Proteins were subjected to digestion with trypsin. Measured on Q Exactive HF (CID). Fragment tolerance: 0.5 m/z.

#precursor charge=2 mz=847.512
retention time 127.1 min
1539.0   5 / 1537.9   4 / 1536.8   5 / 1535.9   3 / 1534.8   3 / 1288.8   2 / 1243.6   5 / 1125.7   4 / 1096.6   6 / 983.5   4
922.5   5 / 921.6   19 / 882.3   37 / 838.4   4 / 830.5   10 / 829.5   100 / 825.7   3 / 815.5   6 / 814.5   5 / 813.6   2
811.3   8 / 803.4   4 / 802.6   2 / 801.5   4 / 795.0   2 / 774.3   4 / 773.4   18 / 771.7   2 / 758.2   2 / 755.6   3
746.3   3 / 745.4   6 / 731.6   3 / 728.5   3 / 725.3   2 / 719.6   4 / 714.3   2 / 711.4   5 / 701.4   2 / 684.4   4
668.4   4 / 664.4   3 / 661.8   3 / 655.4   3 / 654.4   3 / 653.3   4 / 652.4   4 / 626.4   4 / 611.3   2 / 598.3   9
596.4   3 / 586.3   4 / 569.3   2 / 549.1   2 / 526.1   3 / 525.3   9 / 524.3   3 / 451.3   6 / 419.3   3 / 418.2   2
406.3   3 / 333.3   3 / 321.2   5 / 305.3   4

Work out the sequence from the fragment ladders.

Precursor m/z 847.512, charge 2+, neutral mass 1693.009 Da.

We read the y series from the C-terminus, starting from water plus a proton (19.018):
y1 451.3: +432.3 = K(+304.21)
y3 711.4: +260.1 = possibly E + M, or F + L/I, or L/I + M(+15.99), or P + Y
y5 921.6: +210.2 = possibly L/I + P
y7 1125.7: +204.1 = possibly F + G, or G + M(+15.99)
y8 1288.8: +163.1 = Y
From the final y ion to the whole peptide (MH+): 405.2 = T with the terminal +304.21

The b series is read from the N-terminus and starts from a proton (1.007):
b1 406.3: +405.3 = T with the terminal +304.21
b2 569.3: +163.0 = Y
b3 626.4: +57.1 = G
b4 773.4: +147.0 = F
b6 983.5: +210.1 = possibly L/I + P
b7 1096.6: +113.1 = L/I
b8 1243.6: +147.0 = F
Last b ion to whole peptide (MH+, less water): 432.4 = K(+304.21)

Sequence with mass gaps: (tmtpro)-TYGF[210.1]LFK(tmtpro). L = Leu or Ile.

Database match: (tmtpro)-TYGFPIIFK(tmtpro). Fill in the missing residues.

210.1 = PI (calculated 210.137)
The whole peptide comes to 1693.010 Da, against 1693.009 measured.

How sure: very high
Assigned peaks: {"b1": 406.3, "y1": 451.3, "b2": 569.3, "y2 or a3": 598.3, "b3": 626.4, "y3": 711.4, "a4": 745.4, "b4": 773.4, "b4 13C": 774.3, "y5": 921.6, "y5 13C": 922.5, "b6": 983.5, "b7": 1096.6, "y7": 1125.7, "b8": 1243.6, "y8": 1288.8}